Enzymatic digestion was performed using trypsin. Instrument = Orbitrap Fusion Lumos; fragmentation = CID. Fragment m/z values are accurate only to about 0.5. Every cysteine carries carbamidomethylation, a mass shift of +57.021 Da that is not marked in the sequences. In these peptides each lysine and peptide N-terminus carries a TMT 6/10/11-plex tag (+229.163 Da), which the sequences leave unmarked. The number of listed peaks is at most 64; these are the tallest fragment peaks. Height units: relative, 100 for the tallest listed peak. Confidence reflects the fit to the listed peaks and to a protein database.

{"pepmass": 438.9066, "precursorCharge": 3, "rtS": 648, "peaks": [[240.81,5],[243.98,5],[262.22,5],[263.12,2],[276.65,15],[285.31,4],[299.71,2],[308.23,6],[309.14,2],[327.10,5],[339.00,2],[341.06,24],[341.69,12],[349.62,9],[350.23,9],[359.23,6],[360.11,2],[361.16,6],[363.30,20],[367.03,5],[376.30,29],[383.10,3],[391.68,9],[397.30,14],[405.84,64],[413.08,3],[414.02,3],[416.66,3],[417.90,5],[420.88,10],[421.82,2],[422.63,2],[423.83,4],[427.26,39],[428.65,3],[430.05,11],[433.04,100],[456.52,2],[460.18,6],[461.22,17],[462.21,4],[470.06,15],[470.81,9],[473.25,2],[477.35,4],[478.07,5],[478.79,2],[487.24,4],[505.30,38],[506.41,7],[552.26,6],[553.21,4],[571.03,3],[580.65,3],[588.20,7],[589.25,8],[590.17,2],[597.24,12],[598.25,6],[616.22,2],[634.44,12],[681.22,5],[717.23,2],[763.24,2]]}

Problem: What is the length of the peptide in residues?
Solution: Number of residues: 7.

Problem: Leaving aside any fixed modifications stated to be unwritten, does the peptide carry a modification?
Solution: No, none.

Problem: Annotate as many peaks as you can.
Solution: 376.30 y1 | 505.30 y2 | 634.44 y3 | 552.26 b3 | 276.65 b3(2+) | 341.06 b4(2+) | 405.84 b5(2+) | 470.06 b6(2+) | 461.22 b6-H2O(2+) | 433.04 prec-H2O(3+) | 506.41 y2 isotope

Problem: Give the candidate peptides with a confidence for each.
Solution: HANEEEK (prob. 0.95)

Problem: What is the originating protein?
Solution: Villin-1 (Vil1, Q62468), residues 665 to 671.

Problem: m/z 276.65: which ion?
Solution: m/z 276.65 represents b3(2+), namely the first 3 residues (HAN), charge 2+.